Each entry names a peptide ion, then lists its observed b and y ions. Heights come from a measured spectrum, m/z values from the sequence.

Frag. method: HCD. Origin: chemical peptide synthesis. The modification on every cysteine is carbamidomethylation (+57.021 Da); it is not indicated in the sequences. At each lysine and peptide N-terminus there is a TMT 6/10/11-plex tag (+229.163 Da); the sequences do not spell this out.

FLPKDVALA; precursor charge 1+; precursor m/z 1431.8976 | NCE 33
• 1342.850 : 30 "b8"
• 1229.766 : 40 "b7"
• 1158.729 : 30 "b6"
• 1059.660 : 87 "b5"
• 1055.666 : 21 "y8"
• 944.633 : 18 "b4"
• 942.582 : 100 "y7"
• 845.529 : 2 "y6"
• 587.375 : 3 "b3"
• 490.323 : 46 "b2"
• 377.239 : 32 "b1"

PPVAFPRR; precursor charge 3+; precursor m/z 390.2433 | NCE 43
• 842.500 : 6 "y7"
• 745.447 : 2 "y6"
• 741.450 : 1 "b5"
• 646.378 : 5 "y5"
• 594.381 : 10 "b4"
• 575.341 : 3 "y4"
• 523.344 : 35 "b3"
• 428.273 : 9 "y3"
• 424.276 : 6 "b2"
• 421.753 : 6 "y7++"
• 373.227 : 1 "y6++"
• 331.220 : 2 "y2"
• 327.223 : 31 "b1"
• 214.640 : 6 "y3++"
• 175.119 : 100 "y1"

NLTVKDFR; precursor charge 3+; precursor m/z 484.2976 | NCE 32
• 638.887 : 4 "b7++"
• 565.353 : 100 "b6++"
• 558.345 : 2 "b3"
• 554.340 : 1 "y7++"
• 507.839 : 4 "b5++"
• 457.297 : 2 "b2"
• 344.213 : 3 "b1"
• 322.187 : 60 "y2"
• 175.119 : 5 "y1"

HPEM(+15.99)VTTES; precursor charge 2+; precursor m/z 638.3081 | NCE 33
• 1041.524 : 3 "b7"
• 940.476 : 11 "b6"
• 839.428 : 19 "b5"
• 740.360 : 16 "b4"
• 593.324 : 14 "b3"
• 585.787 : 4 "b8++"
• 521.265 : 6 "b7++"
• 470.742 : 18 "b6++"
• 437.188 : 3 "y4"
• 420.218 : 49 "b5++"
• 370.684 : 100 "b4++"
• 367.229 : 39 "b1"
• 336.140 : 6 "y3"
• 235.092 : 5 "y2"
• 106.050 : 2 "y1"

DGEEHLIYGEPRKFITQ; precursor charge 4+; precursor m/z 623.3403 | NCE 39
• 1118.688 : 1 "y7"
• 847.496 : 9 "y12++"
• 797.363 : 10 "b5"
• 790.954 : 23 "y11++"
• 734.411 : 23 "y10++"
• 660.304 : 75 "b4"
• 652.880 : 8 "y9++"
• 624.369 : 1 "y8++"
• 559.848 : 36 "y7++"
• 531.261 : 32 "b3"
• 512.269 : 3 "b7++"
• 455.727 : 15 "b6++"
• 402.219 : 6 "b2"
• 399.185 : 100 "b5++"
• 345.197 : 8 "b1"
• 248.124 : 7 "y2"
• 147.076 : 7 "y1"

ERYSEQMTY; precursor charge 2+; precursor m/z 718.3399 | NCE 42
• 1153.551 : 3 "b7"
• 1077.467 : 5 "y8"
• 1022.510 : 39 "b6"
• 894.452 : 77 "b5"
• 765.409 : 9 "b4"
• 678.377 : 4 "b3"
• 627.803 : 2 "b8++"
• 577.279 : 8 "b7++"
• 515.314 : 16 "b2"
• 511.759 : 100 "b6++"
• 447.730 : 86 "b5++"
• 383.208 : 15 "b4++"
• 359.213 : 20 "b1"
• 283.129 : 31 "y2"
• 182.081 : 51 "y1"